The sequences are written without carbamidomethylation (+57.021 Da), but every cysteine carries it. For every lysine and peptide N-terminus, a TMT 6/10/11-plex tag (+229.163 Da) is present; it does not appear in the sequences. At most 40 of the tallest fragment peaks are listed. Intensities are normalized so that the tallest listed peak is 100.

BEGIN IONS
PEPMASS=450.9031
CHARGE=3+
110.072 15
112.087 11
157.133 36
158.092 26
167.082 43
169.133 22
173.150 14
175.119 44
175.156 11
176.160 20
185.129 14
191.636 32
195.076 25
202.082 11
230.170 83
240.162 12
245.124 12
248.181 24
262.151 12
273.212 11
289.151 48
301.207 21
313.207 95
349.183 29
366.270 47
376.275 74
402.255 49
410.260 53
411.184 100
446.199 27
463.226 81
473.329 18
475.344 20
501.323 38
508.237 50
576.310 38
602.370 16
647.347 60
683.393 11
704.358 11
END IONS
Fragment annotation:
Imm-R-NH3 112.087
y1-NH3 158.092
y1 175.119
whole tag 230.170
y2-NH3 245.124
y2 262.151
y3 349.183
b2-H3PO4 410.260
b1 411.184
y4-NH3 446.199
y4 463.226
b2 508.237
y5 576.310
y6 647.347
b4 704.358
Best candidate: T(+79.97)PPVALNSSR, 0.99
Modified residues: phosphorylation on T1
Calculated mass: 1349.6907 Da
Precursor mass error: -2.4 ppm
Matched intensity: 47%
Measured neutral mass: 1349.687 Da

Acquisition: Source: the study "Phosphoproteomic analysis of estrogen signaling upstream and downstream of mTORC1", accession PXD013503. The origin of the sample is Homo sapiens. Run on Q Exactive.